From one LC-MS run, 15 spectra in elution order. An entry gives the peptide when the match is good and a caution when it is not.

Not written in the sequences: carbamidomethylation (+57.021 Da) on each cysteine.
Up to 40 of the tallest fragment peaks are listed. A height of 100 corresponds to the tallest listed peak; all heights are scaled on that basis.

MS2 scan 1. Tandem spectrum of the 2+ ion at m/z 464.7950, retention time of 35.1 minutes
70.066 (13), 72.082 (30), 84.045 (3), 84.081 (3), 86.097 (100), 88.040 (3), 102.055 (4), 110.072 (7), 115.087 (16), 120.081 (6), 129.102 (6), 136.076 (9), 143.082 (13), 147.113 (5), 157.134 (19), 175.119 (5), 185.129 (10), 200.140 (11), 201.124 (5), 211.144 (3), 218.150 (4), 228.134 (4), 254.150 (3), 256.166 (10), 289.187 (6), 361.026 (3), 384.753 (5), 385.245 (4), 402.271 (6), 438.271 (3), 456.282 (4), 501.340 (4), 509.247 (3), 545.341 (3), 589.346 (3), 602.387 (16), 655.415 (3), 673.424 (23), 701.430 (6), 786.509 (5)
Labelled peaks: {"147.11": "y1 +K", "218.15": "y2 +A", "289.19": "y3 +A", "402.27": "y4 +L", "501.34": "y5 +V", "602.39": "y6 +T", "673.42": "y7 +A", "786.51": "y8 +I", "143.08": "b2 +AA", "256.17": "b3 +I", "129.10": "y1-H2O", "200.14": "y2-H2O", "201.12": "y2-NH3", "385.25": "y4-NH3", "655.42": "y7-H2O", "384.75": "y8-H2O^2", "115.09": "a2", "456.28": "parent-NH3^2", "157.13": "int. AI-CO", "185.13": "int. AI", "72.08": "imm V", "84.08": "imm K-NH3", "86.10": "imm L/I"}
Possible sequences:
- AAIATVLAAK: almost certain, 99%

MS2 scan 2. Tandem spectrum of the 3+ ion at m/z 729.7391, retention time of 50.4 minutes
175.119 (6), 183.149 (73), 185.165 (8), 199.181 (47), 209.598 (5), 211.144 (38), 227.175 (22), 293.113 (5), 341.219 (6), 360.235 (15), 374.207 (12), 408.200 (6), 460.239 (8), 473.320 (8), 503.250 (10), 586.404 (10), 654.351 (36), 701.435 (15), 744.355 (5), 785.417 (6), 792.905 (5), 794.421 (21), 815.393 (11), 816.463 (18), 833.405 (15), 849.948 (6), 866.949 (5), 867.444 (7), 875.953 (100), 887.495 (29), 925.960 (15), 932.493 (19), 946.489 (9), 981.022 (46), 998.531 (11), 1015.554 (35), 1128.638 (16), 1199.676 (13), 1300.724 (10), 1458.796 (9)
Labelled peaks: {"360.24": "y3 +GRK", "473.32": "y4 +I", "586.40": "y5 +L", "701.44": "y6 +D", "816.46": "y7 +N[Deamidated]", "1015.55": "y9 +QA", "1128.64": "y10 +I", "1199.68": "y11 +A", "1458.80": "y14 +GTT", "794.42": "y15^2 +E", "875.95": "y16^2 +Y", "932.49": "y17^2 +I", "981.02": "y18^2 +P", "654.35": "y18^3", "227.18": "b2 +IL", "887.50": "b8", "1300.72": "b12", "998.53": "y9-NH3", "785.42": "y15-H2O^2", "866.95": "y16-H2O^2", "867.44": "y16-NH3^2", "199.18": "a2", "183.15": "int. LP-CO", "211.14": "int. LP", "293.11": "int. YE", "374.21": "int. PIY", "503.25": "int. PIYE"}
Possible sequences:
- ILPIYEGTTAIQAN[Deamidated]DLIGRK: almost certain, 99%

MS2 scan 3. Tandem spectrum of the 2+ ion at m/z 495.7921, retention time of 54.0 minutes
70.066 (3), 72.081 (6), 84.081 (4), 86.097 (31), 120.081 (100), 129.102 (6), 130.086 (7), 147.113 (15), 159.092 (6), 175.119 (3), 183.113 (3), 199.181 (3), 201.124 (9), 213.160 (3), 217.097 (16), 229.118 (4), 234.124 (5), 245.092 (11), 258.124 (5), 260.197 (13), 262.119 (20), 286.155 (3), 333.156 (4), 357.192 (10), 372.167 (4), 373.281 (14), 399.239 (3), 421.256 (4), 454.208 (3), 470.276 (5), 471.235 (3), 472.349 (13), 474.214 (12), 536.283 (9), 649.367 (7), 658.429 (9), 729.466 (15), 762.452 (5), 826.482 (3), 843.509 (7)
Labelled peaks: {"147.11": "y1 +K", "260.20": "y2 +L", "373.28": "y3 +L", "472.35": "y4 +V", "658.43": "y5 +W", "729.47": "y6 +A", "843.51": "y7 +N", "262.12": "b2 +FN", "333.16": "b3 +A", "129.10": "y1-H2O", "130.09": "y1-NH3", "826.48": "y7-NH3", "245.09": "b2-NH3", "234.12": "a2", "213.16": "int. VL", "258.12": "int. AW", "286.16": "int. WV", "357.19": "int. AWV", "372.17": "int. NAW", "399.24": "int. WVL", "470.28": "int. AWVL", "471.24": "int. NAWV", "72.08": "imm V", "84.08": "imm K-NH3", "86.10": "imm L/I", "120.08": "imm F", "159.09": "imm W"}
Possible sequences:
- FNAWVLLK: almost certain, 99%

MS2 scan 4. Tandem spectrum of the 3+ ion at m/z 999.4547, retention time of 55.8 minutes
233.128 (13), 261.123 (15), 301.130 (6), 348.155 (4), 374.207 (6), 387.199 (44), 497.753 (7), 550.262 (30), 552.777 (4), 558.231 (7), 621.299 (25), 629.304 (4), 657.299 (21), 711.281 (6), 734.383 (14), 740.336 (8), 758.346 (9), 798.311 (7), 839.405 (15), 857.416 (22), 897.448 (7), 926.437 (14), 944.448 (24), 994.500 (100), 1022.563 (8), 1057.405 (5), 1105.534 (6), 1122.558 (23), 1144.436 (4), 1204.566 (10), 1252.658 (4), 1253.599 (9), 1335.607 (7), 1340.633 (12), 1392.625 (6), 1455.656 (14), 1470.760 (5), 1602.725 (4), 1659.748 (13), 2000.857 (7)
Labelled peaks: {"387.20": "y3 +PDR", "550.26": "y4 +Y", "621.30": "y5 +A", "734.38": "y6 +L", "897.45": "y7 +Y", "994.50": "y8 +P", "497.75": "y8^2", "1122.56": "y9 +Q", "1253.60": "y10 +M", "1340.63": "y11 +S", "1455.66": "y12 +D", "1602.73": "y13 +F", "1659.75": "y14 +G", "301.13": "b2 +YH", "558.23": "b5 +ADA", "657.30": "b6 +V", "758.35": "b7 +T", "857.42": "b8 +V", "944.45": "b9 +S", "1204.57": "b11 +PY", "1335.61": "b12 +M", "1392.63": "b13 +G", "2000.86": "b18", "1105.53": "y9-NH3", "552.78": "y9-H2O^2", "740.34": "b7-H2O", "839.41": "b8-H2O", "926.44": "b9-H2O", "629.30": "a6", "233.13": "int. PY-CO", "261.12": "int. PY", "348.16": "int. SPY", "374.21": "int. PYL", "711.28": "int. PYMGFD"}
Possible sequences:
- YHADAVTVSPYMGFDSMQPYLAYPDR via the M+2 peak: almost certain, 99%

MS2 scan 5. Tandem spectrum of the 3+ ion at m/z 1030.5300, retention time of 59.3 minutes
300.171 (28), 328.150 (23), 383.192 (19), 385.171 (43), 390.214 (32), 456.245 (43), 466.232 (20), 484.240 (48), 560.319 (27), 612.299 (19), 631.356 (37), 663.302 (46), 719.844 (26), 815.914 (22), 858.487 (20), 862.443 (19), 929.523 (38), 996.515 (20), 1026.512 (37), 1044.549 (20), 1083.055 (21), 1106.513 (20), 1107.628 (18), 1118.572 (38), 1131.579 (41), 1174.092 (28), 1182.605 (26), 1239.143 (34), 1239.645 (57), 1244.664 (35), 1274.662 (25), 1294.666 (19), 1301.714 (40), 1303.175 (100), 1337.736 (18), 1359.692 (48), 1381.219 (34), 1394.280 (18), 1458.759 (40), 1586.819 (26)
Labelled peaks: {"390.21": "y3 +GWK", "560.32": "y5 +GL", "631.36": "y6 +A", "858.49": "y9 +GAV", "929.52": "y10 +A", "1044.55": "y11 +D", "1131.58": "y12 +S", "1244.66": "y13 +L", "1359.69": "y14 +D", "1458.76": "y15 +V", "1586.82": "y16 +Q", "862.44": "y17^2 +H", "1026.51": "y21^2", "1083.06": "y22^2 +L", "1118.57": "y23^2 +A", "1182.61": "y24^2 +Q", "1239.14": "y25^2 +L", "1274.66": "y26^2 +A", "1303.18": "y27^2 +G", "1381.22": "y29^2 +GV", "996.52": "y31^3 +PE", "328.15": "b3 +TPE", "385.17": "b4 +G", "484.24": "b5 +V", "612.30": "b7 +GA", "1294.67": "b14", "815.91": "b17^2 +AHQ", "1174.09": "y24-NH3^2", "466.23": "b5-H2O", "456.25": "a5", "383.19": "int. PEGV", "1239.65": "y25^2+i"}
Possible sequences:
- TPEGVGALQALGAEAHQVDLSDAGAVAGLGWK via the M+1 peak: almost certain, 99%

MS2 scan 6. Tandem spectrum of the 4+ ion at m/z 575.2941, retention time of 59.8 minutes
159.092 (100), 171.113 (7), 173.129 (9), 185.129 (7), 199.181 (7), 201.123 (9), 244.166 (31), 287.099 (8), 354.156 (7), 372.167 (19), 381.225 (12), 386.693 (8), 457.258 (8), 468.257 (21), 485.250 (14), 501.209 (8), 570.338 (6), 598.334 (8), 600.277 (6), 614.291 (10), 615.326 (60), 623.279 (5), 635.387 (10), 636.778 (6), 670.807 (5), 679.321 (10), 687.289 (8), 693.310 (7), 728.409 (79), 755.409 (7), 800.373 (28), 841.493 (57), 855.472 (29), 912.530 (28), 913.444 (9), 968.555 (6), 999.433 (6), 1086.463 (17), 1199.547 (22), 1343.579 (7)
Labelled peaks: {"244.17": "y2 +PK", "381.23": "y3 +H", "468.26": "y4 +S", "615.33": "y5 +F", "728.41": "y6 +L", "841.49": "y7 +I", "912.53": "y8 +A", "201.12": "b2 +IS", "485.25": "b4 +FH", "614.29": "b5 +E", "800.37": "b6 +W", "1199.55": "b10", "600.28": "b10^2", "173.13": "a2", "457.26": "a4", "171.11": "int. IG", "185.13": "int. AI", "287.10": "int. GDN", "354.16": "int. SFH-H2O", "372.17": "int. SFH", "501.21": "int. SFHE", "159.09": "imm W"}
Possible sequences:
- ISFHEWIGDNWAILFSHPK via the M+1 peak: almost certain, 99%

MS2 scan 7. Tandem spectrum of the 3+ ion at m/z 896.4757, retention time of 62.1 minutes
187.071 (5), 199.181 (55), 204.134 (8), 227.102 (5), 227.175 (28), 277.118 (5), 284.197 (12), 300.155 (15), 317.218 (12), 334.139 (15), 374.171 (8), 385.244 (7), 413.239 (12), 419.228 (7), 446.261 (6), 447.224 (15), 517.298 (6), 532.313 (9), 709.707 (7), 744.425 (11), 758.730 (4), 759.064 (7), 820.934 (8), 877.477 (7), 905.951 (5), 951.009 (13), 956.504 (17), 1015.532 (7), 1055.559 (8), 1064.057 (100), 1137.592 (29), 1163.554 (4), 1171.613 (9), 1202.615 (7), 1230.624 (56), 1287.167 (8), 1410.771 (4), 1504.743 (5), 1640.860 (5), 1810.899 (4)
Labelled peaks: {"204.13": "y2 +GK", "317.22": "y3 +L", "446.26": "y4 +E", "517.30": "y5 +A", "744.43": "y7 +NL", "956.50": "y9 +PD", "1410.77": "y13", "1640.86": "y15 +TE", "820.93": "y15^2", "877.48": "y16^2 +L", "951.01": "y17^2 +F", "1015.53": "y18^2 +E", "1064.06": "y19^2 +P", "1137.59": "y20^2 +F", "1230.62": "y22^2 +GE", "1287.17": "y23^2 +L", "227.18": "b2 +IL", "284.20": "b3 +G", "413.24": "b4 +E", "199.18": "a2", "385.24": "a4", "187.07": "int. GE", "227.10": "int. PE", "277.12": "int. EF", "300.16": "int. LGE", "334.14": "int. GEF", "374.17": "int. EFP", "447.22": "int. LGEF"}
Possible sequences:
- ILGEFPEFLTEAQRVPDNLAELGK via the M+1 peak: almost certain, 99%

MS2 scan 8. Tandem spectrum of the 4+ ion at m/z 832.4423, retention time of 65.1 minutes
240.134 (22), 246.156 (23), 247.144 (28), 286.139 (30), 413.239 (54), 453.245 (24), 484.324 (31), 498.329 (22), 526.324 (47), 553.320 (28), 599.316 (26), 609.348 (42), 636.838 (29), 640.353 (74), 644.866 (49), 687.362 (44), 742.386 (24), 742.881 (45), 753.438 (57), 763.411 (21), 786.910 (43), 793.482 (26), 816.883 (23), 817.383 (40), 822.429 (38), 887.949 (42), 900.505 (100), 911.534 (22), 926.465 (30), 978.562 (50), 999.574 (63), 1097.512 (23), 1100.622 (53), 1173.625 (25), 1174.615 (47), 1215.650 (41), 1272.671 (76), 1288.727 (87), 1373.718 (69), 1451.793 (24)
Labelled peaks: {"246.16": "y2 +AR", "553.32": "y5 +GHI", "640.35": "y6 +S", "753.44": "y7 +L", "900.51": "y8 +F", "999.57": "y9 +V", "1100.62": "y10 +T", "1215.65": "y11 +N[Deamidated]", "1272.67": "y12 +G", "636.84": "y12^2", "1373.72": "y13 +T", "687.36": "y13^2", "786.91": "y15^2 +AQ", "822.43": "y16^2 +A", "887.95": "y17^2 +M", "413.24": "b4", "526.32": "b5 +L", "793.48": "b8 +PAV", "978.56": "b10 +NA", "1288.73": "b14", "1451.79": "b15 +Y", "742.39": "y14-H2O^2", "742.88": "y14-NH3^2", "498.33": "a5", "240.13": "int. APA", "247.14": "int. VF", "453.25": "int. PAVNA"}
Possible sequences:
- LGIELPAVNAPAAAYVMAAQTGN[Deamidated]TVFLSGHIAR via the M+2 peak: highly likely, 90%

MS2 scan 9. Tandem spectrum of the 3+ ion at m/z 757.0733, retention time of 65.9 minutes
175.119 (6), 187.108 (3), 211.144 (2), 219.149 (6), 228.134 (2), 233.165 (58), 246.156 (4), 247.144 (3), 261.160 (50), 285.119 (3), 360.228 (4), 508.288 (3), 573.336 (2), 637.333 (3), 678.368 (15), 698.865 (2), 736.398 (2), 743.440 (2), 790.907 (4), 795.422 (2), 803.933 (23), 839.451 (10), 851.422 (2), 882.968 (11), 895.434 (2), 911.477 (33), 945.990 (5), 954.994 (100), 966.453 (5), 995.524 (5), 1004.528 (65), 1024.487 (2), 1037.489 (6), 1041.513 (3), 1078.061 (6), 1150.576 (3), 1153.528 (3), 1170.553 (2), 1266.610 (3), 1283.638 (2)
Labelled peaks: {"175.12": "y1 +R", "678.37": "y5", "1041.51": "y8 +TFD", "1170.55": "y9 +E", "1283.64": "y10 +L", "698.87": "y11^2 +L", "803.93": "y13^2 +PL", "839.45": "y14^2 +A", "882.97": "y15^2 +S", "911.48": "y16^2 +G", "954.99": "y17^2 +S", "1004.53": "y18^2 +V", "1078.06": "y19^2 +F", "261.16": "b2 +LF", "360.23": "b3 +V", "1024.49": "y8-NH3", "1153.53": "y9-NH3", "1266.61": "y10-NH3", "795.42": "y13-NH3^2", "945.99": "y17-H2O^2", "995.52": "y18-H2O^2", "233.17": "a2", "187.11": "int. VS", "211.14": "int. PL", "219.15": "int. FV-CO", "247.14": "int. FV"}
Possible sequences:
- LFVSGSAPLLLETFDAFRER via the M+1 peak: almost certain, 99%

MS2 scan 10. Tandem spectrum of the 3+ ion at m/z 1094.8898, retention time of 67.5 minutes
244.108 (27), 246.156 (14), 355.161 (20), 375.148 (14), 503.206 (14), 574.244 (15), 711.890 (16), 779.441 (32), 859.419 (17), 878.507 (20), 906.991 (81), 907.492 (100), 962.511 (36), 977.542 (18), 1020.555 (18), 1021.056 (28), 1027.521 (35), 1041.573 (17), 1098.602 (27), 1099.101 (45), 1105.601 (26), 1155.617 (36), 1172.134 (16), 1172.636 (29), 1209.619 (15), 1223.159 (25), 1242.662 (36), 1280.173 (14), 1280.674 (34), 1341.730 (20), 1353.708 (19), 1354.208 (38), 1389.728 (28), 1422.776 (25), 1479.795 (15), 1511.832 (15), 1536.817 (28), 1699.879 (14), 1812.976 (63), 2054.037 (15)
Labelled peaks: {"246.16": "y2 +AR", "977.54": "y8", "1105.60": "y9 +Q", "1242.66": "y10 +H", "1341.73": "y11 +V", "1511.83": "y13 +GI", "1812.98": "y16 +PGF", "906.99": "y16^2", "1020.56": "y18^2 +VQ", "1098.60": "y20^2 +GV", "1172.13": "y21^2 +F", "1280.17": "y23^2 +DT", "1353.71": "y24^2 +F", "244.11": "b2 +WG", "375.15": "b3 +M", "503.21": "b4 +Q", "574.24": "b5 +A", "962.51": "y17-NH3^2", "907.49": "y16^2+i", "1021.06": "y18^2+i", "1099.10": "y20^2+i", "1172.64": "y21^2+i", "1280.67": "y23^2+i", "1354.21": "y24^2+i"}
Possible sequences:
- WGMQAFDTFGVVQPGFGIVHQVNLEYLAR via the M+3 peak: almost certain, 99%

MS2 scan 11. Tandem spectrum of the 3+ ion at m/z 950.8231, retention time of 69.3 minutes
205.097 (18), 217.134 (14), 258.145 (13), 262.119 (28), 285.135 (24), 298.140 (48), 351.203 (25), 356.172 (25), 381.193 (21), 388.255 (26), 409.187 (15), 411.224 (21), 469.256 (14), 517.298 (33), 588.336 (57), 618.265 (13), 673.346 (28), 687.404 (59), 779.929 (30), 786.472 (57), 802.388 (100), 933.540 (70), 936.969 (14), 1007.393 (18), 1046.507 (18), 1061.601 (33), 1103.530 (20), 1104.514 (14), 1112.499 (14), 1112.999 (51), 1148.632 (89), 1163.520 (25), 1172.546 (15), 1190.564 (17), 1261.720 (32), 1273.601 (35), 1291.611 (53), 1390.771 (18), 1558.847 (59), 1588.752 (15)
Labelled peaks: {"388.26": "y3 +LQK", "517.30": "y4 +E", "588.34": "y5 +A", "687.40": "y6 +V", "786.47": "y7 +V", "933.54": "y8 +F", "1061.60": "y9 +Q", "1148.63": "y10 +S", "1261.72": "y11 +L", "1390.77": "y12 +E", "1558.85": "y14 +PA", "779.93": "y14^2", "285.14": "b2 +FH", "356.17": "b3 +A", "469.26": "b4 +L", "673.35": "b6 +GF", "802.39": "b7 +E", "1046.51": "b9 +PF", "1103.53": "b10 +G", "1190.56": "b11 +S", "1291.61": "b12 +T", "1588.75": "b15 +PAE", "258.15": "y2-NH3", "1172.55": "b11-H2O", "1273.60": "b12-H2O", "205.10": "int. GF", "298.14": "int. PAE", "411.22": "int. PAEL"}
Possible sequences:
- FHALGFEPFGSTPAELSQFVVAELQK via the M+1 peak: almost certain, 99%

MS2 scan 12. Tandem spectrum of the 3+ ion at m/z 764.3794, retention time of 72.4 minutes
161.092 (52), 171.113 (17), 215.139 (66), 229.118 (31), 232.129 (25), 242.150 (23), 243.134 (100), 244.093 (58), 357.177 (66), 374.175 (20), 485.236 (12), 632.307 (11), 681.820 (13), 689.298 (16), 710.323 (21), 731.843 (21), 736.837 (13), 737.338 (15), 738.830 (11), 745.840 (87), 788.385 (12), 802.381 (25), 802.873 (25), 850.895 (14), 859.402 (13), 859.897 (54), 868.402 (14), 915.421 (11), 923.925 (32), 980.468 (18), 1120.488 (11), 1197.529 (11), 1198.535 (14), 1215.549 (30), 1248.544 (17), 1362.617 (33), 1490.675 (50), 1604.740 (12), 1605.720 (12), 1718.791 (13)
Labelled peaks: {"161.09": "y2 +AA", "232.13": "y3 +A", "243.13": "b2 +IE", "374.18": "b3 +M", "1215.55": "b11", "1362.62": "b12 +F", "710.32": "b13^2 +G", "1490.68": "b14 +A", "745.84": "b14^2", "802.38": "b15^2 +I", "1718.79": "b16 +D", "859.90": "b16^2", "923.93": "b17^2 +Q", "980.47": "b18^2 +L", "689.30": "b6-H2O", "1197.53": "b11-H2O", "736.84": "b14-H2O^2", "850.90": "b16-H2O^2", "915.42": "b17-NH3^2", "215.14": "a2", "171.11": "int. VA", "229.12": "int. ID", "242.15": "int. QL", "244.09": "int. DQ", "357.18": "int. IDQ", "737.34": "b14-H2O^2+i", "1198.54": "b11-H2O+i"}
Possible sequences:
- IEMFDAQGHSVFGAIDQLVAAA via the M+1 peak: almost certain, 99%

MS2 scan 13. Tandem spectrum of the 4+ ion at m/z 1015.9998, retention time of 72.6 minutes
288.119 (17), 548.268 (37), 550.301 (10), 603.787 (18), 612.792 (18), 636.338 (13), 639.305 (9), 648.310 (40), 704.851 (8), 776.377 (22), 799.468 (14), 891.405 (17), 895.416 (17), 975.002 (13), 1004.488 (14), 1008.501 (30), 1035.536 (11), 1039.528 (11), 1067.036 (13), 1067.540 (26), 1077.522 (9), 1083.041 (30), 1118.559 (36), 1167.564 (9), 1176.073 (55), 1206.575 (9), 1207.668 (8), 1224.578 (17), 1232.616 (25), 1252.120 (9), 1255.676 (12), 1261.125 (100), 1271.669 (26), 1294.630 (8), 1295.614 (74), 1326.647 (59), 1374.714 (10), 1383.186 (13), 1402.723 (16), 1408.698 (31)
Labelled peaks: {"548.27": "y5", "776.38": "y7 +LD", "891.41": "y8 +D", "1004.49": "y9 +I", "1374.71": "y12 +RTL", "975.00": "y17^2", "1039.53": "y18^2 +E", "1083.04": "y19^2 +S", "1118.56": "y20^2 +A", "1176.07": "y21^2 +D", "1232.62": "y22^2 +L", "1261.13": "y23^2 +G", "1326.65": "y24^2 +M", "1383.19": "y25^2 +I", "550.30": "b5", "895.42": "b8 +N[Deamidated]TE", "1008.50": "b9 +I", "1224.58": "b11 +SE", "612.79": "b11^2", "1295.61": "b12 +A", "648.31": "b12^2", "1408.70": "b13 +I", "704.85": "b13^2", "1167.56": "y21-NH3^2", "1252.12": "y23-H2O^2", "1077.52": "b10-H2O", "1206.58": "b11-H2O", "603.79": "b11-H2O^2", "639.31": "b12-H2O^2", "288.12": "int. SEA"}
Possible sequences:
- AVEHIN[Deamidated]TEISEAIMGLDASEQAFLDRTLIDLDGTENK via the M+1 peak: highly likely, 90%

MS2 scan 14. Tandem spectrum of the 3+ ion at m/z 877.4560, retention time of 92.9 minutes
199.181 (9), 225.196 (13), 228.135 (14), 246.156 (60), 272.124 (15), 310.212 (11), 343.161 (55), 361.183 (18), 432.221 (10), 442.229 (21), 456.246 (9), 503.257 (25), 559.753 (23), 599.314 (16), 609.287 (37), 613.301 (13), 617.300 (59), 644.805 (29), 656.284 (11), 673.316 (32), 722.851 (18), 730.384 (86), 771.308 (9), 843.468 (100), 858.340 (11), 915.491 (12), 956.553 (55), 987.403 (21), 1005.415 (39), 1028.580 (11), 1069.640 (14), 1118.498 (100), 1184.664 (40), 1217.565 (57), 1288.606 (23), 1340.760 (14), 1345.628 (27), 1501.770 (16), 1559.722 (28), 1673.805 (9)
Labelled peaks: {"246.16": "y2 +AR", "361.18": "y3 +D", "432.22": "y4 +A", "503.26": "y5 +A", "617.30": "y6 +N", "730.38": "y7 +I", "843.47": "y8 +L", "956.55": "y9 +I", "1069.64": "y10 +L", "1184.66": "y11 +D", "1340.76": "y13 +GV", "228.14": "int. IN", "272.12": "int. GVD", "343.16": "int. AGVD"}
Possible sequences:
- Q[Deamidated]FMHIDSFIVAGVDLILINAADAR: about even, 50%
- QFMHIDSFIVAGVDLILINAADAR via the M+1 peak: about even, 40%

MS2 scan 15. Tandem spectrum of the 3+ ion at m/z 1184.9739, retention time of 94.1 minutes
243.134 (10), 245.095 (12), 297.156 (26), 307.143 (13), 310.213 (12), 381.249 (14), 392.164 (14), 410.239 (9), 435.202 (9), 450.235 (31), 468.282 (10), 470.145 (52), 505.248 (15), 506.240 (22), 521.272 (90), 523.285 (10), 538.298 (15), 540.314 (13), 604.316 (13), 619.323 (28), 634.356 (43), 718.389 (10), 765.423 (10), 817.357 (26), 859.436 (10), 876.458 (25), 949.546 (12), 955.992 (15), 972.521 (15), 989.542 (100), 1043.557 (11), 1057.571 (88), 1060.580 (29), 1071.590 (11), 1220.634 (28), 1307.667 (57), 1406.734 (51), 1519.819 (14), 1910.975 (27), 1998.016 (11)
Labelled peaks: {"307.14": "y2 +CK", "435.20": "y3 +Q", "506.24": "y4 +A", "619.32": "y5 +L", "718.39": "y6 +V", "1057.57": "y9 +PEL", "1220.63": "y10 +Y", "1307.67": "y11 +S", "1406.73": "y12 +V", "1519.82": "y13 +I", "243.13": "b2 +Q[Deamidated]L", "450.24": "b4-H2O", "521.27": "b5-H2O", "634.36": "b6-H2O", "876.46": "b8-H2O", "989.54": "b9-H2O", "1060.58": "b10-H2O", "297.16": "int. PQA", "310.21": "int. LPV", "381.25": "int. ALPV", "410.24": "int. LPQA", "468.28": "int. PVIAS", "538.30": "int. PQALQ"}
Possible sequences:
- Q[Deamidated]LPQALQNLALPVIASPMFIVSYPELVLAQCK: about even, 45%
- QLPQALQN[Deamidated]LALPVIASPMFIVSYPELVLAQCK: less likely, 30%
- QLPQALQ[Deamidated]NLALPVIASPMFIVSYPELVLAQCK: less likely, 10%

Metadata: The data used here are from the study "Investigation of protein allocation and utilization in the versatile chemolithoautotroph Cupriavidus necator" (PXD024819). The sample was taken from Cupriavidus necator H16. Sample conditions: strain: H16 (DSM 428); genome: GCA_000009285.2; material: whole cells; setting: chemostat steady state; medium: minimal medium, ammonium limitation (fructose carbon source); dilution rate: 0.20 per hour. Digestion was done with trypsin. The spectra come from Q Exactive HF, and fragmentation was by HCD.